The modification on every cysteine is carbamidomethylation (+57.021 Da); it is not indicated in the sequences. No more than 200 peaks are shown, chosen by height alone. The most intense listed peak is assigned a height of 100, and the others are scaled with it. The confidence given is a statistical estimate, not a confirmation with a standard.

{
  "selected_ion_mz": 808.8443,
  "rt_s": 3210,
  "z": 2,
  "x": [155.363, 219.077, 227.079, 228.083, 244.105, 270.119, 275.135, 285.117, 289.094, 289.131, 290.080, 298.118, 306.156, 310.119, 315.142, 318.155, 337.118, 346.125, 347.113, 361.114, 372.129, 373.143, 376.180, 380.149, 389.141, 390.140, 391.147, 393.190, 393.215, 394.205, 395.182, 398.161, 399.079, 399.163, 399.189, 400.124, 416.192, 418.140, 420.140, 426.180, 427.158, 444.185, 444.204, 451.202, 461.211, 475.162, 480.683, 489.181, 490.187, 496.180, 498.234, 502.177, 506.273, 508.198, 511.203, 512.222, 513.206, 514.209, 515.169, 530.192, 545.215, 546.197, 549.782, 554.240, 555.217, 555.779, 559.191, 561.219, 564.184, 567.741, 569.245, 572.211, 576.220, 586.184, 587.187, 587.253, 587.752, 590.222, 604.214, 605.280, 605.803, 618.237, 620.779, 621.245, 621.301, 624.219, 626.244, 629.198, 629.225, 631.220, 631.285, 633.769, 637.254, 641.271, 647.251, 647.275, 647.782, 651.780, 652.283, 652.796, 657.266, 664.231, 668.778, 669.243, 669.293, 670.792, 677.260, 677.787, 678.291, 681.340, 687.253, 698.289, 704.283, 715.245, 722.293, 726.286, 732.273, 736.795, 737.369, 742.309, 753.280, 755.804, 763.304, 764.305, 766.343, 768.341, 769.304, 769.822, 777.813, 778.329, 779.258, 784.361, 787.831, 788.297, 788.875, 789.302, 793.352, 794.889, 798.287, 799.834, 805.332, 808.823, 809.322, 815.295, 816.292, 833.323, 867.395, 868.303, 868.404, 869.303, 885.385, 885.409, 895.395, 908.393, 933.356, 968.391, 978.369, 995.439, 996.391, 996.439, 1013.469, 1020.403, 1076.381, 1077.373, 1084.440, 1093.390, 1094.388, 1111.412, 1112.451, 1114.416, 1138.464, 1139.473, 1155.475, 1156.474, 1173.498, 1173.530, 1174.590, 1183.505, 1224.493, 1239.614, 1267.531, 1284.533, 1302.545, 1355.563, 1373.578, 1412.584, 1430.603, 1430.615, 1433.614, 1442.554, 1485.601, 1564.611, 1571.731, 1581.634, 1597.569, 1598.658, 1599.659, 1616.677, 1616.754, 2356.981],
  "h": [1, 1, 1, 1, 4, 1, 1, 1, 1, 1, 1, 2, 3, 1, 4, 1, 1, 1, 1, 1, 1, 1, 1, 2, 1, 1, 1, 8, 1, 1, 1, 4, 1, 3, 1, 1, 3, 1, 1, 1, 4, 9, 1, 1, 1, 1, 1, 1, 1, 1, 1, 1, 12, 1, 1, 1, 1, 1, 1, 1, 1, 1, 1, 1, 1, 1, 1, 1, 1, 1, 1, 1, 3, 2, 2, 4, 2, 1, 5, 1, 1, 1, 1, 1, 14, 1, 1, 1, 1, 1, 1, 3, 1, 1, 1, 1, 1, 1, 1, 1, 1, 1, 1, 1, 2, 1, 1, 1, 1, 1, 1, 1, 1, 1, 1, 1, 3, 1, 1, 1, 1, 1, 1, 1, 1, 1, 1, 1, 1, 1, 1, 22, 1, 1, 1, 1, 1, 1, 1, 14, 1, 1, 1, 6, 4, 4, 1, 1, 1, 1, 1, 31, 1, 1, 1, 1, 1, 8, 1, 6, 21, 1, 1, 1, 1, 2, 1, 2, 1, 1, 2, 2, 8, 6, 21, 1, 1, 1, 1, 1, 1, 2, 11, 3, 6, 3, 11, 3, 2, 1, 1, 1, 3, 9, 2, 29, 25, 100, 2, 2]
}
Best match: WGAECQTYDLSMR
Estimated confidence: 0.99
Runners-up: nothing close
Modifications: only the fixed ones | Elemental formula: C68H101N19O23S2 | Calculated mass: 1615.6759 Da | Bond coverage: 12 of 12 | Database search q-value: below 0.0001 | Precursor neutral mass: 1615.674 Da | Residues whose order the peaks leave open: none
Peak annotations: 1616.677 precursor, 885.409 y7, 784.361 y6, 1173.498 y9, 1013.469 y8, 621.301 y5, 799.834 precursor-H2O++, 506.273 y4, 1430.603 y12, 1302.545 y10, 444.185 b4, 1155.475 y9-H2O, 393.190 y3, 1373.578 y11, 1156.474 y9-H2O isotope, 604.214 b5, 587.253 y9++, 244.105 b2, 833.323 b7, 315.142 b3, 416.192 a4, 1355.563 y11-H2O, 732.273 b6, 1412.584 y12-H2O, 306.156 y2, 576.220 a5, 587.752 y9++ isotope, 1284.533 y10-H2O, 1111.412 b9, 1093.390 b9-H2O, 1094.388 b9-H2O isotope, 426.180 b4-H2O, 704.283 a6, 418.140 internal-ECQ, 715.245 b6-NH3, 867.395 y7-H2O, 996.391 b8, 868.404 y7-H2O isotope, 678.291 y11-H2O++, 508.198 internal-QTYD, 498.234 y8-H2O++, 289.094 internal-CQ, 290.080 internal-EC, 400.124 internal-ECQ-H2O, 805.332 a7, 289.131 y2-NH3, 978.369 b8-H2O, 968.391 a8, 390.140 internal-CQT, 1224.493 b10, 651.780 y10++, 652.283 y10++ isotope, 361.114 internal-AEC, 372.129 internal-CQT-H2O, 219.077 internal-SM, 1442.554 b12

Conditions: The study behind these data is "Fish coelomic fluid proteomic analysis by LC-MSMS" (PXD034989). The digestion used trypsin. The instrument used was timsTOF Pro.